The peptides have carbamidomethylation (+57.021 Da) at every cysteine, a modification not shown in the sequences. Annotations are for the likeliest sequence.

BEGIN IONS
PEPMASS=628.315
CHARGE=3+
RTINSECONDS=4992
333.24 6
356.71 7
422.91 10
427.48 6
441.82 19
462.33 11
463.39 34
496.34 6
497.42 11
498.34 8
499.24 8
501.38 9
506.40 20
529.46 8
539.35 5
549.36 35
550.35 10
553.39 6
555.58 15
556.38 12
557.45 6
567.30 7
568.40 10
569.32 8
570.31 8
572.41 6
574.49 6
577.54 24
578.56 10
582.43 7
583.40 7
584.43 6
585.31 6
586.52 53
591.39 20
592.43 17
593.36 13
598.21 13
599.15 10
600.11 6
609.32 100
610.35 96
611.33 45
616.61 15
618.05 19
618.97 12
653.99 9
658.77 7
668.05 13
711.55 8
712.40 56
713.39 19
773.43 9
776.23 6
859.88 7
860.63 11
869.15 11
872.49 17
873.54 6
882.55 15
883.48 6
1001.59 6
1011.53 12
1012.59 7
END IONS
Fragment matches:
333.24,y3+
356.71,y6++
441.82,y7++
462.33,y4+
497.42,y8-H2O++
501.38,b9++ or a5+
506.40,y8++
549.36,y5+
550.35,y5+ isotope
577.54,b10-H2O++
586.52,b10++
668.05,b11++
711.55,b12++
712.40,y6+
713.39,y6+ isotope
773.43,b7+
869.15,b15++
872.49,b8+
873.54,b8+ isotope
882.55,y7+
883.48,y7+ isotope
1001.59,b9+
1011.53,y8+
1012.59,y8+ isotope
What it could be:
1. LKGTEDEVEK[Acetyl]YSESVK (probable, 90%)
Mods: acetylation on K10; Elemental formula: C81H131N19O32; Backbone bonds with an ion: 8 of 15; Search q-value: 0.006

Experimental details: The sample material stems from Homo sapiens. 100 µg protein extract separated on 10% SDS-PAGE; each lane cut into 22 bands, in-gel trypsin digestion; label-free LC-MS/MS on LTQ or LTQ Orbitrap Velos. Enzymatic digestion was performed using trypsin. The fragmentation method was CID. MS2 resolution: low (0.5 m/z tolerance).